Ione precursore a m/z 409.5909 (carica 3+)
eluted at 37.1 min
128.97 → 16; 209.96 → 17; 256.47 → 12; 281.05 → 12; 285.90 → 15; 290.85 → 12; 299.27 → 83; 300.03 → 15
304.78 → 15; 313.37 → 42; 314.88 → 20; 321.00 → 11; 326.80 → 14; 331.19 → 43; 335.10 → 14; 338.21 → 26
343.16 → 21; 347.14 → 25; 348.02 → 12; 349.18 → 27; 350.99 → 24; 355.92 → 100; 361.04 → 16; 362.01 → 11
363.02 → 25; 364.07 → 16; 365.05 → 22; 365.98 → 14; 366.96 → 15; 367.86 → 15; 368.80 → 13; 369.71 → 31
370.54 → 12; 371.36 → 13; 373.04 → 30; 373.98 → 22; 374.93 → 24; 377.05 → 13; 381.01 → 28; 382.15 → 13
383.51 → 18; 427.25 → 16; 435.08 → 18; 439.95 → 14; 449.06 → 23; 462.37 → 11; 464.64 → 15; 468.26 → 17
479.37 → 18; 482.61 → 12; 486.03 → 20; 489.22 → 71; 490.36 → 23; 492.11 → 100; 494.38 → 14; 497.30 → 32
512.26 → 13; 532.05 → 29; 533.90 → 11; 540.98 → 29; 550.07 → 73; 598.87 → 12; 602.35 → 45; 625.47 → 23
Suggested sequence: GAKRVIISAPSK
How sure: confident, 99%
PTMs: none | Formula: C54H99N17O15 | Error: +0.2 ppm | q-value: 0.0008 | Neutral mass: 1225.751 Da | Peptide ends: one end was not made by the enzyme
Assignments:
313.37  b6++
331.19  y3
369.71  b7++
449.06  b9++
486.03  y9++
489.22  y5
490.36  y5 13C
497.30  b10++
512.26  b5
540.98  b11++ or y10-H2O++
550.07  y10++
602.35  y6
625.47  b6

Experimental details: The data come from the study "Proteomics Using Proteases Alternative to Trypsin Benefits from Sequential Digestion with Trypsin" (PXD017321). Species of origin: Schizosaccharomyces pombe OY26. The study compares proteases alternative to trypsin (elastase, AspN, GluC, chymotrypsin, proteinase K), alone or in sequential digestion with trypsin, for protein identification and sequence coverage in fission yeast whole cell lysates. The runs deposited here are replicate digests of one lysate with AspN or GluC. Sample conditions: strain: oy26; material: whole cell lysate; extract: in-gel digest with AspN. Proteins were cut into peptides with Asp-N. Spectra were recorded on LTQ Orbitrap Elite using CID fragmentation. Fragment m/z values are accurate only to about 0.5.